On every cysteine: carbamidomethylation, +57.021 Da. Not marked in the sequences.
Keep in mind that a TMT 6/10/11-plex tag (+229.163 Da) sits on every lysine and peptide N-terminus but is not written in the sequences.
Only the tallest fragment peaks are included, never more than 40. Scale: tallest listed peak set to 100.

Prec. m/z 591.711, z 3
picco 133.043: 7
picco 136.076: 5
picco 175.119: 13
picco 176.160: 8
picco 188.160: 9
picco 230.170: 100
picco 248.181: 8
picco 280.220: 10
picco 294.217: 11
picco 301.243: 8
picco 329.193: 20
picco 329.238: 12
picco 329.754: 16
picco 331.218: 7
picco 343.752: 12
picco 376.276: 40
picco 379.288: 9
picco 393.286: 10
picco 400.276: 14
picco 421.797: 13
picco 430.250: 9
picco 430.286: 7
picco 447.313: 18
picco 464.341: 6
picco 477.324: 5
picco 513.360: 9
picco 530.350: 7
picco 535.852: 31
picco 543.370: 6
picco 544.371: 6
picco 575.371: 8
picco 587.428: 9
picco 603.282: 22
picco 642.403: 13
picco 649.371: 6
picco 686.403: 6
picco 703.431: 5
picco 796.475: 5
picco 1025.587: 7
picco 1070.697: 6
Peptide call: KVVGLDQQAK
How sure: almost certain, 99%
Close rivals: none found
Chemical formula: C71[13C]12H144N17[15N]3O21; Cleavages seen: 8 of 9; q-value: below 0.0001; From protein: Mitochondrial ornithine transporter 1 (Slc25a15, Q9WVD5); Location: 94-103; Neutral mass: 1772.111 Da
Marked peaks: 230.170: whole tag | 294.217: b1 2+ | 343.752: b2 2+ | 376.276: y1 | 393.286: b3 2+ | 421.797: b4 2+ | 430.286: y2-NH3 | 447.313: y2 | 535.852: b6 2+ | 575.371: y3 | 587.428: b1 | 686.403: y4-NH3 | 703.431: y4 | 1070.697: b6

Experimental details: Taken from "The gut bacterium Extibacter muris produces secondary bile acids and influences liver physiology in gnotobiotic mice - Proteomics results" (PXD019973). Organism(s): Mus musculus. Experimental condition: material: liver. Cleavage enzyme: trypsin. Data were collected on Q Exactive HF.